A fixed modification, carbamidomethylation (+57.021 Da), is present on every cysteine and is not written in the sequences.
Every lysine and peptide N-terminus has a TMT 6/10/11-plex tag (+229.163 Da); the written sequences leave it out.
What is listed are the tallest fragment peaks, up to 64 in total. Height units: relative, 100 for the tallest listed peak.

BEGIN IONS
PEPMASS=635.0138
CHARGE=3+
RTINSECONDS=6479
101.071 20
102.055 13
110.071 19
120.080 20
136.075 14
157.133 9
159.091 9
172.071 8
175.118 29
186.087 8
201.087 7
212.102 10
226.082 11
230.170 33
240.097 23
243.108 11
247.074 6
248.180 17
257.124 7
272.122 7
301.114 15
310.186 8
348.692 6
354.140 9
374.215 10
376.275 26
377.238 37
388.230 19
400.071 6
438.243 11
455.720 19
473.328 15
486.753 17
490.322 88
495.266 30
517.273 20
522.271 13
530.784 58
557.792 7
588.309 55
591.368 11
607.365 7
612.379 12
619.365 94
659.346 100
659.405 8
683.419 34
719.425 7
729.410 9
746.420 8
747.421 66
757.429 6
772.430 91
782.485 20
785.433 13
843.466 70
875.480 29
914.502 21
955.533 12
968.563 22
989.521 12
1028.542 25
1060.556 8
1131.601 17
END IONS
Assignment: FLEQQNAALAAEVNR (very high, 99%)
PTMs: only the fixed ones
Monoisotopic mass: 1902.0162 Da
Mass error: +1.8 ppm
Share of listed intensity explained: 64%
Bond coverage: 13 of 14
Source protein: Desmin (DES, A0ABI7XZW9)
Neutral mass: 1902.020 Da
Order not fixed by the main ion series: V13-N14
Peaks accounted for: imm(Q) (101.07); imm(E) (102.06); imm(F) (120.08); y1 (175.12); internal-NA (186.09); internal-AE (201.09); tag ion (230.17); internal-QN (243.11); internal-QQ (257.12); internal-AAE (272.12); b1 (377.24); y3 (388.23); b2 (490.32); y4 (517.27); y5 (588.31); a3 (591.37); b3 (619.37); y6 (659.35); a4 (719.43); b4-H2O (729.41); b4 (747.42); y7 (772.43); y8 (843.47); b5 (875.48); y9 (914.50); b6 (989.52); y10 (1028.54); b7 (1060.56); b8 (1131.60)

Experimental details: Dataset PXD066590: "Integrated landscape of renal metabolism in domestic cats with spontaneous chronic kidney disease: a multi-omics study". The sample was prepared from Felis catus. Experimental condition: material: kidney cortex. The digest was prepared with trypsin. These spectra were measured on Orbitrap Fusion Lumos.